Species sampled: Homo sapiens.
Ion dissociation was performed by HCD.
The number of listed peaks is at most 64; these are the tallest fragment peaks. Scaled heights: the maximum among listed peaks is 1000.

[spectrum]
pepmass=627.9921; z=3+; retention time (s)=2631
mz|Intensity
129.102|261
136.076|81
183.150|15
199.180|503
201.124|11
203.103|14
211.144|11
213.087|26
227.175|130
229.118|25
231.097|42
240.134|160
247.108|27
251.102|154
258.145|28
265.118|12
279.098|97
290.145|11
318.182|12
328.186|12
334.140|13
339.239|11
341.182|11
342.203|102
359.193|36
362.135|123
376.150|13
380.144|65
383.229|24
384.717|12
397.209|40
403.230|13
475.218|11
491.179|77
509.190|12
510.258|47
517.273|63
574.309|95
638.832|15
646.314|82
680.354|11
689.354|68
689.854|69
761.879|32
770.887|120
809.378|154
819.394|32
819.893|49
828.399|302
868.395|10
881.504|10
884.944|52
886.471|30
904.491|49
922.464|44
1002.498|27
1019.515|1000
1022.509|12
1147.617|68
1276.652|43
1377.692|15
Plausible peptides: {"LLDYTEKPLYENLRD": "very strong, 99%"}
Modifications: none | Theoretical neutral mass: 1880.9520 Da | Mass error: +1.3 ppm | Explained intensity: 88% | Bond coverage: 13 of 14 | From protein: Serine/threonine-protein kinase VRK1 (VRK1, Q99986) | Residues: 308-322 | Protein's organism: Homo sapiens | Neutral mass: 1880.954 Da
Interpreted peaks:
290.145,y2+
403.230,y3+
517.273,y4+
646.314,y5+
809.378,y6+
922.464,y7+
1019.515,y8+
510.258,y8++
1147.617,y9+
574.309,y9++
1276.652,y10+
638.832,y10++
1377.692,y11+
689.354,y11++
770.887,y12++
828.399,y13++
884.944,y14++
227.175,b2+
342.203,b3+
1002.498,y8-NH3+
680.354,y11-H2O++
761.879,y12-H2O++
819.394,y13-H2O++
819.893,y13-NH3++
199.180,a2+
183.150,internal-PL-CO
201.124,internal-LD-CO
203.103,internal-TE-CO
211.144,internal-PL
213.087,internal-TE-H2O
229.118,internal-LD
231.097,internal-TE
240.134,internal-EK-H2O
247.108,internal-YT-H2O
251.102,internal-DY-CO
258.145,internal-EK
265.118,internal-YT
279.098,internal-DY
339.239,internal-KPL
341.182,internal-TEK-H2O
359.193,internal-TEK
362.135,internal-DYT-H2O
380.144,internal-DYT
509.190,internal-DYTE
136.076,imm(Y)
689.854,y11++ isotope